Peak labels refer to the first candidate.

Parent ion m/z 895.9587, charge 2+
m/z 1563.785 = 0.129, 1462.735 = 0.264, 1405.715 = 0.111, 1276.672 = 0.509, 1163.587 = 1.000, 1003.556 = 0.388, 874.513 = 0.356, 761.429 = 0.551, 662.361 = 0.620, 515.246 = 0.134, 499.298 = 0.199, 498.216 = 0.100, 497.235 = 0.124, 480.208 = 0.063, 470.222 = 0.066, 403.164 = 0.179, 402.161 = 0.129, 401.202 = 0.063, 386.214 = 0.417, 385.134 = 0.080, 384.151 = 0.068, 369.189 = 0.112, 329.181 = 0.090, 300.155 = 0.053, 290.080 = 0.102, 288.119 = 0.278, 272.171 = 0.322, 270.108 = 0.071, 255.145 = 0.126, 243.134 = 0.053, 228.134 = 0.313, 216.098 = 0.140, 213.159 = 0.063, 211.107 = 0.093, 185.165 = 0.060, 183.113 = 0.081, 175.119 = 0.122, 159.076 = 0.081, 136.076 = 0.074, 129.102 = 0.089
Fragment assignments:
mz,ion
136.08,Imm-Y
159.08,internal TG
175.12,y1
185.17,internal IV-CO
211.11,b2-NH3
213.16,internal IV
216.10,internal NT
228.13,b2
243.13,internal EI
255.15,y2-NH3
270.11,internal TGE-H2O
272.17,y2
288.12,internal TGE
290.08,internal C(cam)E
300.16,internal GEI
329.18,b3
369.19,y3-NH3
386.21,y3
401.20,internal TGEI
402.16,internal NTGE
403.16,internal EIC(cam)
497.24,b5-H2O
498.22,b5-NH3
499.30,y4
515.25,b5
662.36,y5
761.43,y6
874.51,y7
1003.56,y8
1163.59,y9
1276.67,y10
1462.74,y12
1563.79,y13
What it could be:
* LNTGEIC(cam)EIVYINPR | 0.99
Molecular formula: C78H127N21O25S; Theoretical neutral mass: 1789.9033 Da; Mass error: -0.2 ppm; Intensity explained: 93%; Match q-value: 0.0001; Organism: Acetivibrio thermocellus; Order taken from the database: L1-N2, G4-E5

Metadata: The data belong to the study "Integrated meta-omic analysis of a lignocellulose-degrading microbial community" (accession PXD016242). The peptides come from proteins digested with trypsin. Instrument: Q Exactive, HCD.